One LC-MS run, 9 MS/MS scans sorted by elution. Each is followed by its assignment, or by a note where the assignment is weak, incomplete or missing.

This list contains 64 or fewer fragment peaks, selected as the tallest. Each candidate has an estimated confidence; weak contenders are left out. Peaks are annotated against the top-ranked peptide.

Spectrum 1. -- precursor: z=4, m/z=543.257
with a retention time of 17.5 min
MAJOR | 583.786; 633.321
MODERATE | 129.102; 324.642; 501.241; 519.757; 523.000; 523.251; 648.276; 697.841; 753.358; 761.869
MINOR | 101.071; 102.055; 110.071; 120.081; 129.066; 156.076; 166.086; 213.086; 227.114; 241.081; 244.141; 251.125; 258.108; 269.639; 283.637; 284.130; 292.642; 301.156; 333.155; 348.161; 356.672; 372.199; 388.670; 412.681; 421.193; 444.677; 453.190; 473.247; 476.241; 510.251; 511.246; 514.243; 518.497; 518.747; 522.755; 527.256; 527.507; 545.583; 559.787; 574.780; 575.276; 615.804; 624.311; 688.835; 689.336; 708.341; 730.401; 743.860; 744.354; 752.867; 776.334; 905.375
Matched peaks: 166.09 = y1, 708.34 = y7, 476.24 = y9^2+, 519.76 = y10^2+, 583.79 = y11^2+, 633.32 = y12^2+, 697.84 = y13^2+, 761.87 = y14^2+, 244.14 = b2, 372.20 = b3, 501.24 = b4, 251.13 = b4^2+, 648.28 = b5, 324.64 = b5^2+, 776.33 = b6, 388.67 = b6^2+, 905.38 = b7, 453.19 = b7^2+, 511.25 = y10-17^2+, 574.78 = y11-18^2+, 575.28 = y11-17^2+, 624.31 = y12-18^2+, 688.84 = y13-18^2+, 752.87 = y14-18^2+, 753.36 = y14-17^2+, 227.11 = b2-17, 444.68 = b7-17^2+, 473.25 = a4, 527.26 = parent-64^4+, 258.11 = internal-QE, 101.07 = imm Q, 102.06 = imm E, 120.08 = imm F, 527.51 = parent-64^4+ iso1, 689.34 = y13-18^2+ iso1
Call: SRQEM[Oxidation]QEVQSSRSGR[Methyl]GGNF
Certainty: moderate
Close rivals: SRQEM[Oxidation]QEVQSSR[Methyl]SGRGGNF, very weak
Positional isomers that this scan does not fully resolve.

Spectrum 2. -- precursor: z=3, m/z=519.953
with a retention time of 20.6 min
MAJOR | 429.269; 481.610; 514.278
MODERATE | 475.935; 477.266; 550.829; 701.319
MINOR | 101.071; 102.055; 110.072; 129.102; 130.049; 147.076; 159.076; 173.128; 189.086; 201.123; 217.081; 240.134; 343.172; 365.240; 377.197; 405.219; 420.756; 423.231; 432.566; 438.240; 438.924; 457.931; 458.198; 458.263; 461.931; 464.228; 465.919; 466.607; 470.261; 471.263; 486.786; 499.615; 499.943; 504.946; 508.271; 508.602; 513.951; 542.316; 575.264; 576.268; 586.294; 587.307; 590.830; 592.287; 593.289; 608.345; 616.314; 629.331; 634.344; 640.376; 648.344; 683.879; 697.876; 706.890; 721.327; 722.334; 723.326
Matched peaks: 147.08 = y1, 429.27 = y7^2+, 486.79 = y8^2+, 550.83 = y9^2+, 608.35 = y10^2+, 457.93 = y11^3+, 481.61 = y12^3+, 343.17 = b3, 458.20 = b4, 586.29 = b5, 701.32 = b6, 130.05 = y1-17, 420.76 = y7-17^2+, 542.32 = y9-17^2+, 648.34 = b11-17^2+, 697.88 = b12-17^2+, 159.08 = a2, 513.95 = parent-18^3+, 514.28 = parent-17^3+, 173.13 = internal-SI-28, 201.12 = internal-SI, 471.26 = internal-ARDK, 101.07 = imm Q, 458.26 = y11^3+ iso1
Call: DARDKDSIRRVVQ
Certainty: strong
Close rivals: n/a

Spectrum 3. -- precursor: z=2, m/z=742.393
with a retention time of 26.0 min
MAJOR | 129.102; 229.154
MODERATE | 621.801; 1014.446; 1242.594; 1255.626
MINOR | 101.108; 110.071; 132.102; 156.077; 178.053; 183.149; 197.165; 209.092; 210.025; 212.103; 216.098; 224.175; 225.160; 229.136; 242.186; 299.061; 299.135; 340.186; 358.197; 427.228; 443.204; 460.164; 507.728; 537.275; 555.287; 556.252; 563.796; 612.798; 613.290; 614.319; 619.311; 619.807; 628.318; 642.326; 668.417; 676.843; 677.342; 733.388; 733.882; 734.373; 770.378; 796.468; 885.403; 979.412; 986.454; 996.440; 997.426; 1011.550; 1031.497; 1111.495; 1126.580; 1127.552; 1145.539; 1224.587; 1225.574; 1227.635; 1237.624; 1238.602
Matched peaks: 132.10 = y1, 229.15 = y2, 358.20 = y3, 1031.50 = y9, 1145.54 = y10, 1242.59 = y11, 621.80 = y11^2+, 242.19 = b2, 796.47 = b7, 1011.55 = b9, 1126.58 = b10, 563.80 = b10^2+, 1255.63 = b11, 628.32 = b11^2+, 676.84 = b12^2+, 340.19 = y3-18, 1224.59 = y11-18, 1225.57 = y11-17, 612.80 = y11-18^2+, 613.29 = y11-17^2+, 224.18 = b2-18, 225.16 = b2-17, 555.29 = b10-17^2+, 1237.62 = b11-18, 1238.60 = b11-17, 619.31 = b11-18^2+, 619.81 = b11-17^2+, 101.11 = a1, 1227.64 = a11, 733.39 = parent-18^2+, 733.88 = parent-17^2+, 212.10 = internal-PN, 216.10 = internal-QS, 299.14 = internal-PNS, 427.23 = internal-PNSK, 460.16 = internal-SQDE, 677.34 = b12^2+ iso1
Call: KLPNSKQSQDEPL
Certainty: very strong
Close rivals: n/a

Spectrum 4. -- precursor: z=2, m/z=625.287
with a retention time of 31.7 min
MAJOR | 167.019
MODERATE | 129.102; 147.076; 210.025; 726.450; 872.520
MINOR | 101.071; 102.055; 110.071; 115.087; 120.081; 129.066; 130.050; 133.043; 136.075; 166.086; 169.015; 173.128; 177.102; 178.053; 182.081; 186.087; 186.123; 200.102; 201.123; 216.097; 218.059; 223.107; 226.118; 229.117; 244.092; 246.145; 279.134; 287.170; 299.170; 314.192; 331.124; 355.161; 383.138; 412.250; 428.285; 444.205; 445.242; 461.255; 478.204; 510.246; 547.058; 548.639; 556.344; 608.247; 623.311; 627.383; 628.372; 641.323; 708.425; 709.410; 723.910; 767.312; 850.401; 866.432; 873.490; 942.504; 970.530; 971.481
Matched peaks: 166.09 = y1, 223.11 = y2, 383.14 = y3, 608.25 = y5, 186.12 = b2, 287.17 = b3, 641.32 = b6, 866.43 = b8, 623.31 = b6-18, 101.07 = imm Q, 102.06 = imm E, 120.08 = imm F, 133.04 = imm C(cam)
Call: KGTPEQPQC[Carbamidomethyl]GF via the M+1 peak
Certainty: strong
Close rivals: n/a

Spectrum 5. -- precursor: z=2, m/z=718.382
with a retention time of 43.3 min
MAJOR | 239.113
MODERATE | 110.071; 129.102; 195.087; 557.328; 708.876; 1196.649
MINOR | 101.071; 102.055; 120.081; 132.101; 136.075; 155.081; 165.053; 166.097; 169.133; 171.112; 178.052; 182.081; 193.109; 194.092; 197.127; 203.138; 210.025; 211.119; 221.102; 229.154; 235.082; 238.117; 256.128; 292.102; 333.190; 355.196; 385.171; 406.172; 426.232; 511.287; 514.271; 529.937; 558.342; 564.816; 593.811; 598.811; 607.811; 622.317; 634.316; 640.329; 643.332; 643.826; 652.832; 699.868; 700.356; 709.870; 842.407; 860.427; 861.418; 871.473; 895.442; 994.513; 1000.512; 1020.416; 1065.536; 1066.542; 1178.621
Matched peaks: 132.10 = y1, 203.14 = y2, 557.33 = y6, 871.47 = y9, 1000.51 = y10, 1196.65 = y12, 239.11 = b2, 1178.62 = y12-18, 221.10 = b2-18, 860.43 = b8-18, 861.42 = b8-17, 607.81 = b12-18^2+, 643.33 = b13-18^2+, 643.83 = b13-17^2+, 211.12 = a2, 708.88 = parent-18^2+, 155.08 = internal-PG, 169.13 = internal-PV-28, 171.11 = internal-VA, 197.13 = internal-PV, 238.12 = internal-PGT-18, 256.13 = internal-PGT, 355.20 = internal-KEP, 385.17 = internal-EPGT, 426.23 = internal-PGTVA, 511.29 = internal-PVEGK, 640.33 = internal-PVEGKE, 102.06 = imm E, 110.07 = imm H
Call: HTPVEGKEPGTVAL via the M+1 peak
Certainty: strong
Close rivals: n/a

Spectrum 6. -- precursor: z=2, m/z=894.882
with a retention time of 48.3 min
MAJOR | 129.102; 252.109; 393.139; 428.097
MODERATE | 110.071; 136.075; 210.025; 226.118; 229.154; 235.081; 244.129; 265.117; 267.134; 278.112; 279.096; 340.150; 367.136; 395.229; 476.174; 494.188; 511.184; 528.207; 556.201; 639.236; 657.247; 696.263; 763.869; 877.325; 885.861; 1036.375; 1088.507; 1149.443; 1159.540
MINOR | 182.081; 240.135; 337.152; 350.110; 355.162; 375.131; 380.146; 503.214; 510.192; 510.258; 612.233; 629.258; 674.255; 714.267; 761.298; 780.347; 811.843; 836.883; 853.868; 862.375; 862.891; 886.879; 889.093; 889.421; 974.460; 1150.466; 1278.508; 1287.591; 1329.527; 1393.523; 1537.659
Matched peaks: 267.13 = y2, 395.23 = y3, 510.26 = y4, 252.11 = b2, 367.14 = b3, 511.18 = b5, 674.26 = b6, 761.30 = b7, 1036.38 = b9, 1149.44 = b10, 1278.51 = b11, 1393.52 = b12, 811.84 = b14^2+, 235.08 = b2-17, 350.11 = b3-17, 1329.53 = b12-64, 862.38 = parent-64^2+, 885.86 = parent-17^2+, 110.07 = imm H, 136.08 = imm Y
Call: NHDGSYSM[Oxidation]QIEDKTF via the M+1 peak
Certainty: very strong
Close rivals: n/a

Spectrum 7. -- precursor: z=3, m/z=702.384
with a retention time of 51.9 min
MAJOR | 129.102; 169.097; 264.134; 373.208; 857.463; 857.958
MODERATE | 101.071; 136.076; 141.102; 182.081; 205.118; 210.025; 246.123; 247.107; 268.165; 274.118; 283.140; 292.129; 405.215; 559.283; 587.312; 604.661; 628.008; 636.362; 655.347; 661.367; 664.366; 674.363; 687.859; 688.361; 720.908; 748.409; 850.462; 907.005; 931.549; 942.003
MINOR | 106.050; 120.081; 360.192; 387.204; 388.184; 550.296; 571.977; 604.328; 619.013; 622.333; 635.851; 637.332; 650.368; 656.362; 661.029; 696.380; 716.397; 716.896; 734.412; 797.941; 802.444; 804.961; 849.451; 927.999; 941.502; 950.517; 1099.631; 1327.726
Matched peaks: 106.05 = y1, 205.12 = y2, 373.21 = y4, 655.35 = y7, 716.40 = y14^2+, 850.46 = y17^2+, 907.01 = y18^2+, 292.13 = b2, 405.22 = b3, 559.28 = b5, 802.44 = b15^2+, 950.52 = b18^2+, 637.33 = y7-18, 274.12 = b2-18, 387.20 = b3-18, 388.18 = b3-17, 716.90 = b13-17^2+, 857.46 = b16-18^2+, 857.96 = b16-17^2+, 941.50 = b18-18^2+, 942.00 = b18-17^2+, 101.07 = a1, 264.13 = a2, 696.38 = parent-17^3+, 141.10 = internal-PA-28, 169.10 = internal-PA, 268.17 = internal-IGP, 283.14 = internal-PGQ, 550.30 = internal-PGLPGQ, 136.08 = imm Y
Call: QYIGPNQPRKPGLPGQPAVS via the M+1 peak
Certainty: strong
Close rivals: n/a

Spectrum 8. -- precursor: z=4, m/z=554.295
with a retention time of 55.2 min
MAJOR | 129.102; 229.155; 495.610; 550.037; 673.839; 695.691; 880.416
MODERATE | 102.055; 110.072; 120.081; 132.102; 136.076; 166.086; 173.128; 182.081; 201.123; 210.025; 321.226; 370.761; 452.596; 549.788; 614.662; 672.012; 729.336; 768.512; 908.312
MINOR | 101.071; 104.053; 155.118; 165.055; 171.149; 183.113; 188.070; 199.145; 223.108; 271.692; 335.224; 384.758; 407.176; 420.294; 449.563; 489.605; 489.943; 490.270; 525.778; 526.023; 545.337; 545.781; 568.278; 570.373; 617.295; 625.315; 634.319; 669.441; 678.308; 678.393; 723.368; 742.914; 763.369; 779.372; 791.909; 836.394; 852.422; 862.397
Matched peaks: 132.10 = y1, 678.39 = y11^2+, 452.60 = y11^3+, 742.91 = y12^2+, 495.61 = y12^3+, 614.66 = y15^3+, 672.01 = y17^3+, 695.69 = y18^3+, 729.34 = b7, 791.91 = y13-17^2+, 183.11 = b2-17, 120.08 = b3-18^2+, 549.79 = parent-17^4+, 102.06 = imm E, 550.04 = parent-17^4+ iso1
Call: KAGDEIDEPSERERLRTVL via the M+1 peak
Certainty: moderate
Close rivals: n/a

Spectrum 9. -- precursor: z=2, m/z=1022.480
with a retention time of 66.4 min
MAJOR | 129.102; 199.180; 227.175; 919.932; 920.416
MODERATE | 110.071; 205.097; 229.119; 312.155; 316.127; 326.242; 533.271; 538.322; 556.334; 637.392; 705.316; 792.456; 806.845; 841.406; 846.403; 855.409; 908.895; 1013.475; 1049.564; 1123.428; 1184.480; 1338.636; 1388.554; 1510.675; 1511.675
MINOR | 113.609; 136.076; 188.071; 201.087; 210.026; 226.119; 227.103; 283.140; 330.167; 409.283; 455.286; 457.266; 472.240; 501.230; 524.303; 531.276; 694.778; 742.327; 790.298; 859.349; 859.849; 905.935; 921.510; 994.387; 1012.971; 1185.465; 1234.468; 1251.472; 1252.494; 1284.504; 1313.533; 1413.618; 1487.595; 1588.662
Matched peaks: 205.10 = y1, 533.27 = y4, 705.32 = y6, 994.39 = y8, 1123.43 = y9, 1251.47 = y10, 1388.55 = y11, 694.78 = y11^2+, 1487.60 = y12, 1588.66 = y13, 859.35 = y14^2+, 908.90 = y15^2+, 227.18 = b2, 326.24 = b3, 455.29 = b4, 556.33 = b5, 792.46 = b7, 1049.56 = b9, 1338.64 = b11, 1510.68 = b13, 855.41 = b15^2+, 919.93 = b16^2+, 316.13 = y2-18, 1234.47 = y10-17, 538.32 = b5-18, 637.39 = b6-18, 846.40 = b15-18^2+, 199.18 = a2, 1012.97 = parent-18^2+, 1013.48 = parent-17^2+, 201.09 = internal-AE, 229.12 = internal-VE, 312.16 = internal-VET-18, 330.17 = internal-VET, 110.07 = imm H, 859.85 = y14^2+ iso1, 1511.68 = b13 iso1
Call: LIVETVHQEC[Carbamidomethyl]EGDKAEW via the M+1 peak
Certainty: very strong
Close rivals: n/a

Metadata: Origin (species): Homo sapiens. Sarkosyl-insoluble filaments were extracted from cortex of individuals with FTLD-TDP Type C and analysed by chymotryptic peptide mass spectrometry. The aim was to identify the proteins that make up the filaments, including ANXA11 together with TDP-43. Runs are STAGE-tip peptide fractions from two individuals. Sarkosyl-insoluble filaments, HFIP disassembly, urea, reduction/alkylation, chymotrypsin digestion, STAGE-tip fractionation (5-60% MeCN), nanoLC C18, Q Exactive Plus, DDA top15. Sample details: material: prefrontal cortex, sarkosyl-insoluble filament extract; clinical group: FTLD-TDP type C; extract: sarkosyl-insoluble, chymotrypsin digest; fraction: 1. Enzyme: chymotrypsin. The fragmentation method was HCD, and the measurements were made on Q Exactive Plus.